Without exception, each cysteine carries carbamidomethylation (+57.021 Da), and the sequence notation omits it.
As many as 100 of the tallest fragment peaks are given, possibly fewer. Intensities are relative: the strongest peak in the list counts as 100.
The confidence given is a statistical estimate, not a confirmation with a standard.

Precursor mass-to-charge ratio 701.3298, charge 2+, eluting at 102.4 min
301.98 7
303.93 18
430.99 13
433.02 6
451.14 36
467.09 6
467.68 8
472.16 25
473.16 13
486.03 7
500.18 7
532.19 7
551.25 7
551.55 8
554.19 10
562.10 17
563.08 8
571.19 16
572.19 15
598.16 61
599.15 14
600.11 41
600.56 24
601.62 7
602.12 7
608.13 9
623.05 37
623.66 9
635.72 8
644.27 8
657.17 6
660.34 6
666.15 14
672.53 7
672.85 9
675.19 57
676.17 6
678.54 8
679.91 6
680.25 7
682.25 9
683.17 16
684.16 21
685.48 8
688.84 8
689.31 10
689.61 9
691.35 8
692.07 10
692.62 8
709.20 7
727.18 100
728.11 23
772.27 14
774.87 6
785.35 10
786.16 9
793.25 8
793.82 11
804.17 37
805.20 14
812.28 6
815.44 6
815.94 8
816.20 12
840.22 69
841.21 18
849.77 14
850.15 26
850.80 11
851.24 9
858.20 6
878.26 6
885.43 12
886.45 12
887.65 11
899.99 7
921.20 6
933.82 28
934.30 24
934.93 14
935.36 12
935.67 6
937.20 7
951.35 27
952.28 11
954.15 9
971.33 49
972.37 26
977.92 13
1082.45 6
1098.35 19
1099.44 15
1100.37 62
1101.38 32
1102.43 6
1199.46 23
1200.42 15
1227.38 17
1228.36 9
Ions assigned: 303.93 y2 +ER; 451.14 y3 +F; 598.16 y4 +F; 727.18 y5 +E; 840.22 y6 +L; 971.33 y7 +M; 1100.37 y8 +E; 1199.46 y9 +V; 600.11 y9^2; 301.98 b3 +AMV; 430.99 b4 +E; 562.10 b5 +M; 675.19 b6 +L; 804.17 b7 +E; 951.35 b8 +F; 1098.35 b9 +F; 1227.38 b10 +E; 433.02 y3-H2O; 709.20 y5-H2O; 1082.45 y8-H2O; 657.17 b6-H2O; 692.07 precursor-H2O^2; 563.08 b5 M+1; 599.15 y4 M+1; 676.17 b6 M+1; 728.11 y5 M+1; 805.20 b7 M+1; 841.21 y6 M+1; 952.28 b8 M+1; 972.37 y7 M+1; 1099.44 b9 M+1; 1101.38 y8 M+1; 1200.42 y9 M+1; 1228.36 b10 M+1
Ranking: {"AMVEMLEFFER": 0.99}
Modifications: none
Theoretical neutral mass: 1400.6468 Da
Share of listed intensity explained: 55%

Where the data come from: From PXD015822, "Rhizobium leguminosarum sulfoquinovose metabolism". Material from Rhizobium cf. leguminosarum was analysed. Sample details: material: whole cell lysate; treatment: sulfoquinovose. The protein sample was treated with trypsin for digestion. Measured on LTQ Orbitrap Elite (CID). MS2 resolution: low (0.5 m/z tolerance).